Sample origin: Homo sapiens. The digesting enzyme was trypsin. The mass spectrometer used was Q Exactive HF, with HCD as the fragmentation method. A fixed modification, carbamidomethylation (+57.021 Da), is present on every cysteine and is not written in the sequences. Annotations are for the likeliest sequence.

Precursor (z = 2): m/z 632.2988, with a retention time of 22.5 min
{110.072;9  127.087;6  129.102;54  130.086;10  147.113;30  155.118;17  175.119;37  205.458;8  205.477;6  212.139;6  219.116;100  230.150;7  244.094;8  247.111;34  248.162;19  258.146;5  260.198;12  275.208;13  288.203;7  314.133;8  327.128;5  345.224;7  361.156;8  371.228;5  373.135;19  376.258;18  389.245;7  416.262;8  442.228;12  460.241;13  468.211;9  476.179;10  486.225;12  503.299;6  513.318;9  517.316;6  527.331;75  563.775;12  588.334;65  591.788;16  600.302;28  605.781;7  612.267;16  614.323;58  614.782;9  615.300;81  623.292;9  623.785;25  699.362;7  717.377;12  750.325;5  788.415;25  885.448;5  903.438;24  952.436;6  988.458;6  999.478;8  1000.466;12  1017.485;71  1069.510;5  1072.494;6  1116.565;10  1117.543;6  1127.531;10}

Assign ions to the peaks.
147.11 -> y1+ +K | 275.21 -> y2+ +K | 376.26 -> y3+ +T | 588.33 -> y5+ +PD | 717.38 -> y6+ +E | 788.42 -> y7+ +A | 903.44 -> y8+ +D | 1017.49 -> y9+ +N | 1116.57 -> y10+ +V | 247.11 -> b2+ +M[Oxidation]V | 361.16 -> b3+ +N | 476.18 -> b4+ +D | 129.10 -> y1-H2O+ | 130.09 -> y1-NH3+ | 699.36 -> y6-H2O+ | 999.48 -> y9-H2O+ | 1000.47 -> y9-NH3+ | 219.12 -> a2+ | 600.30 -> prec-CH4SO++ | 623.29 -> prec-H2O++ | 623.79 -> prec-NH3++ | 212.14 -> int TK-H2O | 230.15 -> int TK | 314.13 -> int PDT | 442.23 -> int PDTK

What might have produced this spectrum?
* M[Oxidation]VNDAEPDTKK, probability 99%

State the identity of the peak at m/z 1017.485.
The signal at m/z 1017.485 corresponds to y9+, namely the last 9 residues (NDAEPDTKK), charge 1+.

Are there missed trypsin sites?
Yes, 1: after K10.